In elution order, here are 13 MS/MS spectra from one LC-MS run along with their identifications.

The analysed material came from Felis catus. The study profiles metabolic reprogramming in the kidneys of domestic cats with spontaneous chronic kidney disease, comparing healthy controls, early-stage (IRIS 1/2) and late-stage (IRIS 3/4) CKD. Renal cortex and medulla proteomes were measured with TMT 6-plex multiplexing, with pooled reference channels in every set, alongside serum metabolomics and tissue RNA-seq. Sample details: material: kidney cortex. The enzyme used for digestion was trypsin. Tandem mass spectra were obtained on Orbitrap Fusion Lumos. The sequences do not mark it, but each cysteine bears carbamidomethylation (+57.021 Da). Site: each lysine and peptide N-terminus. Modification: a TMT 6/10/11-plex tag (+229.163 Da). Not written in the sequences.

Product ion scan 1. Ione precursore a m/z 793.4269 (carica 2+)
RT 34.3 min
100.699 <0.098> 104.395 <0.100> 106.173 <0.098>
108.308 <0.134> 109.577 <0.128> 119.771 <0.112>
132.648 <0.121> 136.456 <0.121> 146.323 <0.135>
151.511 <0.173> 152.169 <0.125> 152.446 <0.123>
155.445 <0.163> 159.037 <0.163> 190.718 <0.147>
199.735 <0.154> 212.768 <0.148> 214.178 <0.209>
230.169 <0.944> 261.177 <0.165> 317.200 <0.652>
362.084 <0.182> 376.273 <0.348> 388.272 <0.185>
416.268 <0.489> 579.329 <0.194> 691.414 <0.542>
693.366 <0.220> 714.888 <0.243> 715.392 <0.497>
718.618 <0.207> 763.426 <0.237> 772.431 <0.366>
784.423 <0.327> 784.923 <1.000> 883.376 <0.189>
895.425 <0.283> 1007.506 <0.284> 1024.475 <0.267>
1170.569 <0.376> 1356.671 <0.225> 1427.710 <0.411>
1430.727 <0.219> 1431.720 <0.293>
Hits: {"SVYNSDESVK": 0.99}
Modifications: only the fixed ones
Bonds covered: 7 of 9
Order taken from the database: S5-D6, S8-V9
Marked peaks:
230.17  whole tag
317.20  b1+
376.27  y1+
388.27  a2+
416.27  b2+
579.33  b3+
691.41  y4+
693.37  b4+
784.42  precursor-H2O++
784.92  precursor-NH3++
895.43  b6+
1007.51  y7+
1024.48  b7+
1170.57  y8+

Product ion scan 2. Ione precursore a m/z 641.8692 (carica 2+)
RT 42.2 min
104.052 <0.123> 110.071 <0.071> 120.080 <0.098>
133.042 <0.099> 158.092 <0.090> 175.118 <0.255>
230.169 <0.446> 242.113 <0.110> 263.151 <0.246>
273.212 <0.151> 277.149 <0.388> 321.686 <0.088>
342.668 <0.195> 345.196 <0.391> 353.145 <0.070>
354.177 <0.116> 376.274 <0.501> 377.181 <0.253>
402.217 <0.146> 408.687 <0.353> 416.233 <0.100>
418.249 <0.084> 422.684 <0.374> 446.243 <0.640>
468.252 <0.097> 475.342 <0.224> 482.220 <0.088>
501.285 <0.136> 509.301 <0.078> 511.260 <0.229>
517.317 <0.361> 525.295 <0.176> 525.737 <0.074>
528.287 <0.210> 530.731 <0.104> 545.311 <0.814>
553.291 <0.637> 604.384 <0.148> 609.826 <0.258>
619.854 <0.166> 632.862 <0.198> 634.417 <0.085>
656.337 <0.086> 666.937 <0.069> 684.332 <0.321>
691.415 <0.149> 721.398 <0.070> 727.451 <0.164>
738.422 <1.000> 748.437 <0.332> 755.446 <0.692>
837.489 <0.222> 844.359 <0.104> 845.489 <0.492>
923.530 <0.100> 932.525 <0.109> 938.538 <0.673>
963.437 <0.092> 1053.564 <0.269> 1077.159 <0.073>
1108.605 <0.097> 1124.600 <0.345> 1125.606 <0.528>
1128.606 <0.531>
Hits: {"DTVPLPAGGAR": 0.99}
Modifications: only the fixed ones
Bonds covered: 6 of 10
Order taken from the database: P4-L5, P6-A7, G8-A10
Marked peaks:
158.09  y1-NH3+
175.12  y1+
230.17  whole tag
345.20  b1+
354.18  PAGGA internal
418.25  a2+
446.24  b2+
511.26  y6-NH3+
517.32  a3+
528.29  y6+
545.31  b3+
632.86  precursor-H2O++
721.40  y8-NH3+
727.45  a5+
738.42  y8+
755.45  b5+
837.49  y9+
923.53  b7+
938.54  y10+
1108.61  b10+
Likely co-fragmented peptide: EGHMCFSPGSEVK/3 at m/z 641.66, with y1+ 376.27, b2+ 416.23, y2+ 475.34, b3+ 553.29, y3+ 604.38, b4+ 684.33, y4+ 691.42, y5+ 748.44, b5+ 844.36, y6+ 845.49, y7+ 932.53

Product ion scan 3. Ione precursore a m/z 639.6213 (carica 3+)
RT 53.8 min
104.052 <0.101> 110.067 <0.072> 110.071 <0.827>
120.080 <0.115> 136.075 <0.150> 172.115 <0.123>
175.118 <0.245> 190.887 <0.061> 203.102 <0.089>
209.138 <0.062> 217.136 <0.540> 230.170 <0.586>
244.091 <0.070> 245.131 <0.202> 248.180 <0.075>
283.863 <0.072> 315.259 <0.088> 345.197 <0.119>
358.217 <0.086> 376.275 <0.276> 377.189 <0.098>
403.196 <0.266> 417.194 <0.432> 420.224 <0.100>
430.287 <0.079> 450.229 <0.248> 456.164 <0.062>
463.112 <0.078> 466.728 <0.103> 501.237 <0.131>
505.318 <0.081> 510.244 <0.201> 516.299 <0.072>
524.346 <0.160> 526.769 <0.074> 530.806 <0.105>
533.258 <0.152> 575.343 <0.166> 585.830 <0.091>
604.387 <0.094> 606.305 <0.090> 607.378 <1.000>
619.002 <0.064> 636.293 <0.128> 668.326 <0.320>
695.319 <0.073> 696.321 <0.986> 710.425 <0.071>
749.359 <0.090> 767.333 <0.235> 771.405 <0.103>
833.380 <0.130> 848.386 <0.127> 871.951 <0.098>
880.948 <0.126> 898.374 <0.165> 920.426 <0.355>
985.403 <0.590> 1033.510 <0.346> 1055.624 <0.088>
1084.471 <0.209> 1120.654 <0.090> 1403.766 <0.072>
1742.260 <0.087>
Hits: {"DMGYHVSMMADSTSR": 0.99}
Modifications: only the fixed ones
Bonds covered: 10 of 14
Order taken from the database: M2-G3, A10-D11, S12-S14
Marked peaks:
104.05  immonium M
110.07  immonium H
136.08  immonium Y
175.12  y1+
230.17  whole tag
345.20  b1+
417.19  b5++
450.23  y4+
466.73  b6++
501.24  b7-H2O++
510.24  b7++
533.26  b3+
636.29  y6+
668.33  a4+
696.32  b4+
767.33  y7+
833.38  b5+
898.37  y8+
985.40  y9+
1084.47  y10+

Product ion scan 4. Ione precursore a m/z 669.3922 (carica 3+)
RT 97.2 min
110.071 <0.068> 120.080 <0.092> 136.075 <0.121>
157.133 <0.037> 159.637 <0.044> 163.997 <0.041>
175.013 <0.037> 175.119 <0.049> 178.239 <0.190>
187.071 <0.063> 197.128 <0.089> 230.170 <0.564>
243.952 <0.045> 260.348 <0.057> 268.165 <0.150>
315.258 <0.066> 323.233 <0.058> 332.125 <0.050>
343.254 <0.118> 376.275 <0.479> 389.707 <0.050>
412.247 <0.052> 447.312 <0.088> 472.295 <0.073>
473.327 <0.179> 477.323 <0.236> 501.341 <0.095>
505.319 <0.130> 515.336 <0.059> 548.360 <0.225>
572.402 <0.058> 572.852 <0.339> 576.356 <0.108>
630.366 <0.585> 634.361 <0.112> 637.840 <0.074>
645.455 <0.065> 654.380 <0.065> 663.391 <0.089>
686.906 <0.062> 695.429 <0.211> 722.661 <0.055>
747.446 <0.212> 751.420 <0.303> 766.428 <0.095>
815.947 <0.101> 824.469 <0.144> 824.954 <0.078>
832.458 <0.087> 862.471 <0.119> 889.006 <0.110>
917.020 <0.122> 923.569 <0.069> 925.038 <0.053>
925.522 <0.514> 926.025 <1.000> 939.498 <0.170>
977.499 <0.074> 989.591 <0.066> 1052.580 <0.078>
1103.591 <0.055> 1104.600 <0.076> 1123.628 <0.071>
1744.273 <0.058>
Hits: {"LEKSIDDLEEK": 0.99}
Modifications: only the fixed ones
Bonds covered: 8 of 10
Order taken from the database: K3-I5
Marked peaks:
230.17  whole tag
315.26  a1+
343.25  b1+
376.28  y1+
472.30  b2+
505.32  y2+
515.34  b5++
572.85  b6++
630.37  b7++
634.36  y3+
663.39  precursor-H2O+++
686.91  b8++
747.45  y4+
751.42  b9++
815.95  b10++
832.46  y10++
862.47  y5+
977.50  y6+

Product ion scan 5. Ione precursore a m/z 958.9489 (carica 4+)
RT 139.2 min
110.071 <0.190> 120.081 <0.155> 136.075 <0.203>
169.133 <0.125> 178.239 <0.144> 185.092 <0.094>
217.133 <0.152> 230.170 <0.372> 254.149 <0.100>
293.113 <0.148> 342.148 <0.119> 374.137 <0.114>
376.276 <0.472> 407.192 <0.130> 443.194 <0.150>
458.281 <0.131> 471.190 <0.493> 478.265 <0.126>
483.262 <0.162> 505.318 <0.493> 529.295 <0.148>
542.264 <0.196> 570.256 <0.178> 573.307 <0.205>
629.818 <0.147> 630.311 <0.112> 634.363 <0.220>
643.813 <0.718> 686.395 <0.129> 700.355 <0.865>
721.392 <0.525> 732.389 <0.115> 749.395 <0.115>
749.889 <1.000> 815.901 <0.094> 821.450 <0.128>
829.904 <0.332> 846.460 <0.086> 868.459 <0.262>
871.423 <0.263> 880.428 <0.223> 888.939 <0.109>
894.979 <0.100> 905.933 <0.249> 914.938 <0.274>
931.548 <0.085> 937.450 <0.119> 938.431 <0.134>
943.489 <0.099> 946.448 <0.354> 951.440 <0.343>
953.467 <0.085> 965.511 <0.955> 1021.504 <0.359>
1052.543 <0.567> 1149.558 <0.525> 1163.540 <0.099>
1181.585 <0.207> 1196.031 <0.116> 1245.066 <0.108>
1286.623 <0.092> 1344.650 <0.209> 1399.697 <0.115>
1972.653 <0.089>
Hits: {"IDDIYGDQHLVCTCPPM[Oxidation]EVYESPFSEEK": 0.99}
Modifications: oxidation on M17
Bonds covered: 19 of 27
Order taken from the database: I1-D2, Y5-D7, C14-V19
Marked peaks:
110.07  immonium H
120.08  immonium F
136.08  immonium Y
185.09  SP internal
230.17  whole tag
293.11  YE internal
342.15  PPM[Oxidation] internal
374.14  PM[Oxidation]E internal
376.28  y1+
458.28  b2+
471.19  PPM[Oxidation]E internal
483.26  y6++
505.32  y2+
570.26  PPM[Oxidation]EV internal
573.31  b3+
634.36  y3+
643.81  b9++
686.40  b4+
700.36  b10++
721.39  y4+
749.89  b11++
829.90  b12++
868.46  y5+
871.42  b13-H2O++
880.43  b13++
951.44  b14-H2O++
965.51  y6+
1021.50  b7+
1052.54  y7+
1149.56  b8+
1181.59  y8+
1245.07  b19++
1286.62  b9+
1344.65  y9+
1399.70  b10+

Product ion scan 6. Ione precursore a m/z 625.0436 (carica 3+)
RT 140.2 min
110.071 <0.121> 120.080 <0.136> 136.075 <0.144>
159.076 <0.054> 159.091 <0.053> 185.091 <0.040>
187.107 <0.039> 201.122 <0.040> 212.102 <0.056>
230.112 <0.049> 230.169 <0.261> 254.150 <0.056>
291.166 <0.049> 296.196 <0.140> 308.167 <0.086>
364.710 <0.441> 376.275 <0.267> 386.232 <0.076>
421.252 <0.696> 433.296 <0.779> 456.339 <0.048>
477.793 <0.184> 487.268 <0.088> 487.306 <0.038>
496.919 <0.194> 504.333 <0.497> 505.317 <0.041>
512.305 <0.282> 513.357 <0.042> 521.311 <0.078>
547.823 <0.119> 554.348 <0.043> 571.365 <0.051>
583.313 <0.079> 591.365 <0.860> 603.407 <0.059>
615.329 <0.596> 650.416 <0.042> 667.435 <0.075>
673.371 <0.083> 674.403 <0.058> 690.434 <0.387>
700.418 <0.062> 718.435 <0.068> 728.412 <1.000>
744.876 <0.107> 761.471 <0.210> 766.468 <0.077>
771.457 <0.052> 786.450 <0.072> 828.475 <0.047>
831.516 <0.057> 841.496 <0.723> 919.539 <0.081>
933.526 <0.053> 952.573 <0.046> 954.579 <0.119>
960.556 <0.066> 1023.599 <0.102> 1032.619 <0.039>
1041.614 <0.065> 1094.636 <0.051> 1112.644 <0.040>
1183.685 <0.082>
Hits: {"GAEQLLLSAAVSAGK": 0.99}
Modifications: only the fixed ones
Bonds covered: 12 of 14
Order taken from the database: G1-E3
Marked peaks:
159.08  SA internal
187.11  VS internal
201.12  LS internal
212.10  SAA-H2O internal
230.11  SAA internal
230.17  whole tag
376.28  y1+
433.30  y2+
487.27  b3+
487.31  y3-NH3+
504.33  y3+
591.37  y4+
615.33  b4+
690.43  y5+
700.42  a5+
728.41  b5+
761.47  y6+
841.50  b6+
919.54  y8+
954.58  b7+
1023.60  b8-H2O+
1032.62  y9+
1041.61  b8+
1094.64  b9-H2O+
1112.64  b9+
1183.69  b10+

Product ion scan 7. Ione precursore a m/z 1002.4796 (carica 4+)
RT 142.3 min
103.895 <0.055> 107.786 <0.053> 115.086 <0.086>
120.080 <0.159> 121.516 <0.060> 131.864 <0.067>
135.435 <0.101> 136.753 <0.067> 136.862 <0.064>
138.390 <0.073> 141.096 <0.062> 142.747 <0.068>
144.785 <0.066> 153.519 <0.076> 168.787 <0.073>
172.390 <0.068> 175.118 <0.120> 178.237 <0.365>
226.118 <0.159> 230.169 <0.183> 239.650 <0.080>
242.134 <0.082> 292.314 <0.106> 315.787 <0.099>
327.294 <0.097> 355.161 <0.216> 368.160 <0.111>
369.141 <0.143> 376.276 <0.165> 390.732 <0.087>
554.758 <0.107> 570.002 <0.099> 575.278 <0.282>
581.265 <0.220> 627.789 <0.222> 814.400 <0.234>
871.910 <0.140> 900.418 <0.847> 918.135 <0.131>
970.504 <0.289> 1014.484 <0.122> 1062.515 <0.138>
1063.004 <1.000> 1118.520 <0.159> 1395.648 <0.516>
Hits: {"ACNPNNPQECLLLEPGLDDIMENSKDYNER": 0.90}
Modifications: only the fixed ones
Bonds covered: 8 of 29
Order taken from the database: A1-N3, P4-N6, P7-E14, G16-D18, I20-D26, Y27-E29
Marked peaks:
175.12  y1+
226.12  PQ internal
230.17  whole tag
355.16  PQE internal
575.28  b3+
581.27  y4+
814.40  y11++
871.91  y12++
900.42  b6+
1014.48  y15++
1063.00  y16++
1118.52  y17-H2O++

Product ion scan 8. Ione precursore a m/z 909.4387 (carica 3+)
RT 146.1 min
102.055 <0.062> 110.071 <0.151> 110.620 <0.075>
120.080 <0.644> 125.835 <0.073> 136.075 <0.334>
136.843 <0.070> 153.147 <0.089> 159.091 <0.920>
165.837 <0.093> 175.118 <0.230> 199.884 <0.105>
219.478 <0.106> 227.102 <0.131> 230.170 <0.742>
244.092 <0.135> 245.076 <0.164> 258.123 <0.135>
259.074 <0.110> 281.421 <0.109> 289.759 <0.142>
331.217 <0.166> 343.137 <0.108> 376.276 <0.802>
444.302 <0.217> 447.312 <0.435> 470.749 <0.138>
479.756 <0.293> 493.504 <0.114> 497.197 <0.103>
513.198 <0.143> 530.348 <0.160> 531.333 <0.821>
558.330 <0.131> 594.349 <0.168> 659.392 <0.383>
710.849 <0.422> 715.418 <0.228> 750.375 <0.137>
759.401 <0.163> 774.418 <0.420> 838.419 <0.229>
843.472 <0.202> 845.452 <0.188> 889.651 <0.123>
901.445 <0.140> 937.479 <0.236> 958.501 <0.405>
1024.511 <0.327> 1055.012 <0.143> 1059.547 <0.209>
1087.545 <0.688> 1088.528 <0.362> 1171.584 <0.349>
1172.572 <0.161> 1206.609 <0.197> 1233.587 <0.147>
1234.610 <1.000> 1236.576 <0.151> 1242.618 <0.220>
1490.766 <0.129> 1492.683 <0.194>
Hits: {"TLSPSQDEFWAFSYDEM[Oxidation]AK": 0.99}
Modifications: oxidation on M17
Bonds covered: 12 of 18
Order taken from the database: P4-S5, W10-Y14, D15-E16
Marked peaks:
102.06  immonium E
120.08  immonium F
136.08  immonium Y
159.09  immonium W
230.17  whole tag
244.09  QD internal
245.08  DE internal
258.12  WA internal
331.22  b1+
376.28  y1+
444.30  b2+
447.31  y2+
513.20  FSYD internal
530.35  y3-CH4SO+
531.33  b3+
594.35  y3+
659.39  y4-CH4SO+
715.42  b5+
774.42  y5-CH4SO+
838.42  y5+
843.47  b6+
937.48  y6-CH4SO+
958.50  b7+
1024.51  y7-CH4SO+
1059.55  a8+
1087.55  b8+
1171.58  y8-CH4SO+
1234.61  b9+
1242.62  y9-CH4SO+
1492.68  y10+

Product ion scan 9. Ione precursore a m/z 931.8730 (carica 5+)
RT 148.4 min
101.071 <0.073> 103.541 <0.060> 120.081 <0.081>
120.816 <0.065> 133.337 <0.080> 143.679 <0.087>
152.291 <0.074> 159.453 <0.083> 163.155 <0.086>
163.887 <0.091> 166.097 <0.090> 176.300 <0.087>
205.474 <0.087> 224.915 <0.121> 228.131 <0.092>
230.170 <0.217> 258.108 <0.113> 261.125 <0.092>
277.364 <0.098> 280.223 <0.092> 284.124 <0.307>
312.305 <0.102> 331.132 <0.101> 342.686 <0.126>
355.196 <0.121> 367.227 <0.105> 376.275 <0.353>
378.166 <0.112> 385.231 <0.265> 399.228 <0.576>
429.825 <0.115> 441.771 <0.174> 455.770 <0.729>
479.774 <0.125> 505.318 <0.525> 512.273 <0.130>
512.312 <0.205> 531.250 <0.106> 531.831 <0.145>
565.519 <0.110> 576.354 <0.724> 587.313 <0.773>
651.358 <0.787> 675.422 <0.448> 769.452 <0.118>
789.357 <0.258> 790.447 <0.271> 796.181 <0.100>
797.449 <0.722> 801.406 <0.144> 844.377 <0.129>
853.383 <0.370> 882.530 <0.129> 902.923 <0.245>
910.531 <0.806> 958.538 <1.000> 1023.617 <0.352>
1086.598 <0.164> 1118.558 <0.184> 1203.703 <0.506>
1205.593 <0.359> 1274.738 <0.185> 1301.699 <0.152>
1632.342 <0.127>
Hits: {"HGYPLIIYDVFPDACKEFQDAGEQVVSCPADVAEK": 0.90}
Modifications: only the fixed ones
Bonds covered: 15 of 34
Order taken from the database: G2-Y3, Y8-D9, V10-V26, P29-A30
Marked peaks:
101.07  immonium Q
120.08  immonium F
228.13  QV internal
230.17  whole tag
258.11  EQ internal
284.12  PDA internal
342.69  b4++
367.23  b1+
376.28  y1+
378.17  YDV internal
399.23  b5++
455.77  b6++
479.77  y7++
505.32  y2+
512.31  b7++
576.35  y3+
587.31  b3+
651.36  b9++
675.42  y4+
769.45  a5+
790.45  y5+
797.45  b5+
801.41  PDACK internal
910.53  b6+
958.54  y7+
1023.62  b7+
1118.56  y8+
1205.59  y9+
1301.70  b9+

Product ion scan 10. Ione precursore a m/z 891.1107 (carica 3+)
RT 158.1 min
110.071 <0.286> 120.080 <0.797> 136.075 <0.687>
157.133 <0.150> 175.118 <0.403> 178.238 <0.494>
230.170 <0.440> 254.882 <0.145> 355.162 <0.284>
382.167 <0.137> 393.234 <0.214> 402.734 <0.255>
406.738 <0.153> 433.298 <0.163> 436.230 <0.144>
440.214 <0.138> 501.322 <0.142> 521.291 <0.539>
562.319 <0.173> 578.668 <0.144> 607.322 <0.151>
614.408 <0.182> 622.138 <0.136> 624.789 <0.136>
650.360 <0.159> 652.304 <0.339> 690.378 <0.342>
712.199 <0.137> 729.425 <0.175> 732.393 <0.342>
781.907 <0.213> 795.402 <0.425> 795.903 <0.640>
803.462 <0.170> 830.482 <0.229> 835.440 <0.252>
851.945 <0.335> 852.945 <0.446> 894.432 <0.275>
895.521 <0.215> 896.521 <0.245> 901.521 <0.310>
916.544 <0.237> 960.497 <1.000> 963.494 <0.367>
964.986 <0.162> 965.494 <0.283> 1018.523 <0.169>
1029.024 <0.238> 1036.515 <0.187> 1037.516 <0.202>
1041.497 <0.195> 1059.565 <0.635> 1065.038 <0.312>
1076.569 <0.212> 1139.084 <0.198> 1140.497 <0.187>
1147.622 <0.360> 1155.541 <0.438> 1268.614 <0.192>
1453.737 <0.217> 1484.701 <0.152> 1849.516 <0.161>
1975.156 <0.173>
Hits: {"YQPNIDVQESINFLESEFNR": 0.99}
Modifications: only the fixed ones
Bonds covered: 13 of 19
Order taken from the database: P3-N4, I5-D6, E9-S10, L14-E15, S16-E17, F18-N19
Marked peaks:
120.08  immonium F
136.08  immonium Y
175.12  y1+
230.17  whole tag
382.17  y6-H2O++
393.23  b1+
436.23  y3+
440.21  PNID internal
521.29  b2+
652.30  y5+
732.39  b4+
894.43  y7+
960.50  b6+
1041.50  y8+
1059.57  b7+
1155.54  y9+
1268.61  y10+
1484.70  y12+

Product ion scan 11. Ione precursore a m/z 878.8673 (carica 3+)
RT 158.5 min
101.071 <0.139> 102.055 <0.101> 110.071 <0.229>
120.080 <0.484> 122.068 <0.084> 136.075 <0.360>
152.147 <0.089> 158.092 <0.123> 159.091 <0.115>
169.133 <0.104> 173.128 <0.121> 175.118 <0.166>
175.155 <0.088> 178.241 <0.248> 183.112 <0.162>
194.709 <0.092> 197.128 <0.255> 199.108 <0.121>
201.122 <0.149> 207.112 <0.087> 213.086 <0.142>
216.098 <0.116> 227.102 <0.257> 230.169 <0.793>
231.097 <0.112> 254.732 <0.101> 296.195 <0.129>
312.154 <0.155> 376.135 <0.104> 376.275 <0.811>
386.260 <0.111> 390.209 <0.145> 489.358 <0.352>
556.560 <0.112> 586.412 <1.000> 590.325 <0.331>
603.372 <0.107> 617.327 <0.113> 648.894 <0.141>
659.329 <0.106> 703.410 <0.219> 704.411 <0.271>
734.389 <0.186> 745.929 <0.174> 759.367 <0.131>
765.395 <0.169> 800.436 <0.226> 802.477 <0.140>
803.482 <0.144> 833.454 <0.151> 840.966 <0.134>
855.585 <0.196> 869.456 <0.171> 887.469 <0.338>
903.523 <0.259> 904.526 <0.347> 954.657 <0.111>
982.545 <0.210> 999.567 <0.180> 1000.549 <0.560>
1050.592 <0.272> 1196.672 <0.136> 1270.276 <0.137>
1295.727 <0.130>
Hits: {"EAQELSLPVVGSQLVGLVPLK": 0.99}
Modifications: only the fixed ones
Bonds covered: 10 of 20
Order taken from the database: E1-L5, P8-V9, G11-L14, G16-V18
Marked peaks:
101.07  immonium Q
102.06  immonium E
230.17  whole tag
296.20  PVV internal
376.28  y1+
489.36  y2+
586.41  y3+
800.44  b5+
855.59  y6+
869.46  b6-H2O+
887.47  b6+
954.66  y7+
982.55  b7-H2O+
1000.55  b7+
1196.67  b9+
1295.73  b10+

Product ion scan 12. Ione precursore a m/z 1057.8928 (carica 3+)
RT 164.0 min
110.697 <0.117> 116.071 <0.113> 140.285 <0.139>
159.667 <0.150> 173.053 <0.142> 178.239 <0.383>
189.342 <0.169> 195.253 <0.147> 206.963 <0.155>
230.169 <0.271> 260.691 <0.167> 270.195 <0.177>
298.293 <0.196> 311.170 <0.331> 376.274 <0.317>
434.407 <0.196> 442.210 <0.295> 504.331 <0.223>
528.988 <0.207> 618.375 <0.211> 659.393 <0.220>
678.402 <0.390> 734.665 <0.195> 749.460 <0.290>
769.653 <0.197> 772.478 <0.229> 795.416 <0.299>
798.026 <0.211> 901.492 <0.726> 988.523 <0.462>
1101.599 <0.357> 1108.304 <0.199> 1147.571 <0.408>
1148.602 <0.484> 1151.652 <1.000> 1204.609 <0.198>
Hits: {"FTLSPEDQGPLDIEWLLSPADNQK": 0.90}
Modifications: only the fixed ones
Bonds covered: 9 of 23
Order taken from the database: F1-S4, P5-Q8, P10-L16, P19-D21
Marked peaks:
230.17  whole tag
376.27  y1+
504.33  y2+
618.38  y3+
678.40  b4+
901.49  y6+
988.52  y7+
1101.60  y8+
1147.57  b8+
1204.61  b9+

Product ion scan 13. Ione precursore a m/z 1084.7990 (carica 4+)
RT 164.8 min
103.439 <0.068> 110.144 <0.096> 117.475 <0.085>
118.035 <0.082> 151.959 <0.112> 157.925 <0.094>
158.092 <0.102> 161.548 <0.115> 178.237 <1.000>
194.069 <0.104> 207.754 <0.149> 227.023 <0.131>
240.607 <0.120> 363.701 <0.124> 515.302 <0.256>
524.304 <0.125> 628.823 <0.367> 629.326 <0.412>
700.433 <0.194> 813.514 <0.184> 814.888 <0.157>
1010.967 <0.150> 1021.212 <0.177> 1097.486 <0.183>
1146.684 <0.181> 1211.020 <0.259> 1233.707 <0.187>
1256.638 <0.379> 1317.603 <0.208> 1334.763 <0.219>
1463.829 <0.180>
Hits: {"LGDLRNENDPNCTYEGDNNVLLQQTSGYLLGLLELR": 0.90}
Modifications: only the fixed ones
Bonds covered: 9 of 35
Order taken from the database: L1-D3, L4-D9, P10-E15, G16-N19, V20-Q24, G27-L29, G31-R36
Marked peaks:
158.09  y1-NH3+
515.30  b3+
628.82  b9++
629.33  b9++ 13C
700.43  y6+
813.51  y7+
1010.97  b15++
1146.68  y10+
1211.02  b19++
1233.71  y11+
1256.64  b9+
1334.76  y12+